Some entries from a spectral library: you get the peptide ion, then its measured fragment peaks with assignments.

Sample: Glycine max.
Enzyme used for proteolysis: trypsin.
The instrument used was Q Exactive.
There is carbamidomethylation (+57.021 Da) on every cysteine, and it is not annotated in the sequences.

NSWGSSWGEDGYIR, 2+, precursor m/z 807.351
<pre>
120.081; 7
123.989; 4
129.066; 1
129.102; 2
130.065; 8
130.086; 1
132.081; 2
134.993; 6
136.076; 2 imm Y
147.113; 2
157.061; 2
159.092; 27 imm W
160.042; 1
174.088; 4 a2
175.119; 8 y1
176.020; 1
178.053; 16
192.999; 2
199.181; 1
202.082; 5 b2
210.026; 100
210.047; 1
213.088; 1
241.998; 1
246.124; 2
249.160; 1
267.960; 2
274.119; 2
288.203; 1 y2
292.105; 1
370.151; 2 b3-H2O
371.132; 1 b3-NH3
373.209; 2
388.162; 4 b3
508.289; 16 y4
595.392; 11
596.397; 16
623.321; 5 y5
713.374; 2
738.416; 2
792.345; 2 y7-NH3
809.381; 11 y7
995.466; 8 y8
996.446; 1
1082.482; 4 y9
1169.533; 4 y10
1208.544; 2 y11-H2O
1226.546; 10 y11
1412.614; 2 y12
</pre>
How sure: almost certain

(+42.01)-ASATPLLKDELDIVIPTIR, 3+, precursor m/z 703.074
<pre>
155.070; 3
159.076; 3 SA internal
173.092; 7 a2
175.119; 21 y1
181.097; 6 TP-H2O internal
183.077; 24 b2-H2O
183.149; 19 PL-CO internal
185.165; 6 IV-CO internal
199.108; 9 TP internal
201.087; 15 b2
201.123; 7 LD-CO internal
211.144; 30 PL internal
213.160; 7 IV internal
217.082; 3 DE-CO internal
226.119; 19
229.119; 7 LD internal
242.114; 5 SAT-H2O internal
242.187; 8 LK internal
243.656; 9 y4 2+
244.129; 7 a3
245.077; 3 DE internal
254.114; 43 b3-H2O
260.125; 10 SAT internal
271.176; 7 y2-NH3
272.124; 42 b3
294.181; 7 TPL-H2O internal
312.192; 8 TPL internal
324.229; 15 PLL internal
327.166; 5
345.178; 5 a4
355.162; 14 b4-H2O
357.212; 3 LKD internal
373.172; 23 b4
389.251; 7 y3
426.269; 3
452.214; 3 b5-H2O
452.323; 3 PLLK internal
462.757; 6
468.294; 5 y4-H2O
469.278; 19 y4-NH3
486.235; 3
486.305; 100 y4
502.242; 3
582.361; 3 y5-NH3
599.389; 60 y5
601.281; 10
668.395; 3 a7
678.385; 3 b7-H2O
696.396; 12 b7
698.456; 62 y6
714.367; 10
809.477; 6
811.541; 27 y7
924.503; 28
926.568; 27 y8
939.513; 3 b9
1025.552; 6
1037.595; 5
1039.649; 10 y9
1068.555; 6 b10
1168.698; 10 y10
1283.728; 18 y11
1296.678; 25 b12
1411.818; 12 y12
</pre>
How sure: almost certain